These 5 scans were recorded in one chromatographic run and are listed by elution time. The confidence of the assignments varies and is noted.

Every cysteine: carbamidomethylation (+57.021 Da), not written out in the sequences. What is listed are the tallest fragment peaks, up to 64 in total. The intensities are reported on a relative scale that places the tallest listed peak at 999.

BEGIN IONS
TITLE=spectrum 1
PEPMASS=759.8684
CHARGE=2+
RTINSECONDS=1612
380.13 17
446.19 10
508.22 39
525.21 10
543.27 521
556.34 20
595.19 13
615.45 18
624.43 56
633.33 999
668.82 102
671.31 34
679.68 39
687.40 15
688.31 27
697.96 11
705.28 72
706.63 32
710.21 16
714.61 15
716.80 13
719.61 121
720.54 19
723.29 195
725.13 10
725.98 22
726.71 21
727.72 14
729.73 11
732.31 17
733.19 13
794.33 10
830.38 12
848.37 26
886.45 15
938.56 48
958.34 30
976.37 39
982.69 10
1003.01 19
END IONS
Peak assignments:
- 543.27: y5
- 671.31: y6 +Q
- 556.34: y10++
- 668.82: y13++ +APG
- 633.33: b7
- 848.37: b9 +QS
- 976.37: b10 +Q
- 624.43: y12-H2O++
- 958.34: b10-H2O
Matches:
1) [Gln->pyro-Glu]-QAAPGPQQSQPPSSR, 99%
Precursor error: -0.0 ppm

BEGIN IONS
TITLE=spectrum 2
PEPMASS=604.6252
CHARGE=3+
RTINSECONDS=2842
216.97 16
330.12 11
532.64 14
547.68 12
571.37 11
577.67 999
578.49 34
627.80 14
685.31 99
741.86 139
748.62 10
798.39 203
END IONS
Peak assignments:
- 685.31: y11++
- 741.86: y12++ +L
- 798.39: y13++ +I
- 330.12: b3 +SEI
Matches:
1) SEILDETDLYTDNRK, 90%
Precursor error: -2.6 ppm

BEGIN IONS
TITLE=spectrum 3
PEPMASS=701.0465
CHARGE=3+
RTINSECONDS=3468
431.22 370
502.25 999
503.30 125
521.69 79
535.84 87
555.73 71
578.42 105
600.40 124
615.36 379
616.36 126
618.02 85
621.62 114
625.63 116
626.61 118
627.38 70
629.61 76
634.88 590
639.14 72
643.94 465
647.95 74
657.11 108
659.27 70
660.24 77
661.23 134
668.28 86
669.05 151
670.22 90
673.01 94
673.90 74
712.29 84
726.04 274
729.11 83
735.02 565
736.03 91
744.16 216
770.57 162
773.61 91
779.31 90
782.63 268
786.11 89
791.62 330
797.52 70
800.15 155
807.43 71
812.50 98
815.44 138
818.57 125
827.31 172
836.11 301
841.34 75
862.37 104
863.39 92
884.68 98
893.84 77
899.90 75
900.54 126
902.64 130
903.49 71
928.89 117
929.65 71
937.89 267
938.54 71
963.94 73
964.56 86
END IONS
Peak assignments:
- 431.22: y3 +QQR
- 502.25: y4 +A
- 615.36: y5 +L
- 815.44: y7 +LS
- 773.61: y13++
- 937.89: y16++ +DTL
- 841.34: b7
- 535.84: b9++ +TQ
- 600.40: b10++ +E
- 643.94: b11++ +S
- 744.16: b13++ +LS
- 836.11: b15++ +LA
- 899.90: b16++ +Q
- 963.94: b17++ +Q
- 797.52: y7-H2O
- 634.88: b11-H2O++
- 735.02: b13-H2O++
- 791.62: b14-H2O++
- 503.30: y4 M+1
- 616.36: y5 M+1
Matches:
1) LLDTLRETQESLSLAQQR, 99%
Precursor error: +0.1 ppm

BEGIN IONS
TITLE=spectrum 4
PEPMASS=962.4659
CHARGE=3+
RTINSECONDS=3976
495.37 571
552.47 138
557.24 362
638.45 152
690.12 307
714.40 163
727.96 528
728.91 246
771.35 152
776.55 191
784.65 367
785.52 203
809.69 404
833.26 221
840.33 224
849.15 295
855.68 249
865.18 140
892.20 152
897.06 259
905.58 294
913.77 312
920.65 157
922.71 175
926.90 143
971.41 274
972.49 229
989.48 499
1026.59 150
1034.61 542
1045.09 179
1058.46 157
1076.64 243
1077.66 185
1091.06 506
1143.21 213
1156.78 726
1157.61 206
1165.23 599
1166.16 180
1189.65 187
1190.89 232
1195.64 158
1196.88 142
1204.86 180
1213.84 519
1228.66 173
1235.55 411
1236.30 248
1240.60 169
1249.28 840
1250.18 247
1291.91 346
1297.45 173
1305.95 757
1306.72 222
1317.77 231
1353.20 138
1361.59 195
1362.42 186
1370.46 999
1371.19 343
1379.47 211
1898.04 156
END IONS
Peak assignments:
- 1076.64: y9
- 1189.65: y10 +I
- 1317.77: y11 +Q
- 784.65: y13++ +HL
- 892.20: y15++ +SQ
- 1165.23: y20++
- 557.24: b4
- 989.48: b8
- 495.37: b8++
- 552.47: b9++ +N
- 849.15: b14++
- 905.58: b15++ +I
- 1034.61: b17++ +EE
- 690.12: b17+++
- 1091.06: b18++ +L
- 727.96: b18+++
- 1156.78: b19++ +M
- 1213.84: b20++ +N
- 1249.28: b21++ +A
- 833.26: b21+++
- 1305.95: b22++ +L
- 1370.46: b23++ +E
- 913.77: b23+++
- 1058.46: y9-H2O
- 971.41: b8-H2O
- 1077.66: y9 M+1
Matches:
1) RREDSMVDNSQHLQIEELMNALEK, 99%
Precursor error: -1.7 ppm

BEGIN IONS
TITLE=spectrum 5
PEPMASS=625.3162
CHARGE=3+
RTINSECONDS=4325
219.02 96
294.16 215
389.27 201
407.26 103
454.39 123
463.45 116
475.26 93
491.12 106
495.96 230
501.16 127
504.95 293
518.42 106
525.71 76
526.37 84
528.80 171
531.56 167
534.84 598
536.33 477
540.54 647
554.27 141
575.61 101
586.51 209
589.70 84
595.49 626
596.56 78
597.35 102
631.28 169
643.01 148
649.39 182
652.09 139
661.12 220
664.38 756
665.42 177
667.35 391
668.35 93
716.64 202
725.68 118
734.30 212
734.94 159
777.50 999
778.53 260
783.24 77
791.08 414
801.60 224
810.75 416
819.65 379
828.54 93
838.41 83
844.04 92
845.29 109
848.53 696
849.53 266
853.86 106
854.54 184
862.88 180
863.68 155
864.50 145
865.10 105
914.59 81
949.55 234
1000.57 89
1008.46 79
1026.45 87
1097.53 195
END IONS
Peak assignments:
- 294.16: y2 +FK
- 407.26: y3 +L
- 536.33: y4 +E
- 664.38: y5 +Q
- 777.50: y6 +I
- 848.53: y7 +A
- 949.55: y8 +T
- 475.26: y8++
- 828.54: y15++
- 219.02: b2 +MS
- 554.27: b5 +STF
- 667.35: b6 +I
- 838.41: b8 +GN
- 463.45: b9++ +S
- 1026.45: b10 +T
- 1097.53: b11 +A
- 791.08: b15++
- 595.49: y11-H2O++
- 819.65: y15-H2O++
- 454.39: b9-H2O++
- 1008.46: b10-H2O
- 504.95: b10-H2O++
- 540.54: b11-H2O++
- 661.12: y12++ or b13-H2O++
- 734.30: b14++ or y13++
- 665.42: y5 M+1
- 668.35: b6 M+1
- 778.53: y6 M+1
- 849.53: y7 M+1
Matches:
1) MSSTFIGNSTAIQELFK, 55%
2) M[Oxidation]ASTFIGNSTAIQELFK, 30%
3) M[Oxidation]SATFIGNSTAIQELFK, 5%
More than one peptide fits the precursor and some of the fragments.

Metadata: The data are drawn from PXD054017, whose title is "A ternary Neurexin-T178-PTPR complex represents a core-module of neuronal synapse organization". Species listed for the study: Mus musculus and Rattus norvegicus. Conditions of this sample: material: brain membrane fraction; genotype: NRX3 knockout; treatment: affinity purification with anti-NRX3; method: Orbitrap Elite, CID top10. Digestion of the proteins employed trypsin. Which fragmentation method? CID. Fragments were measured at unit resolution, so match them within 0.5 m/z.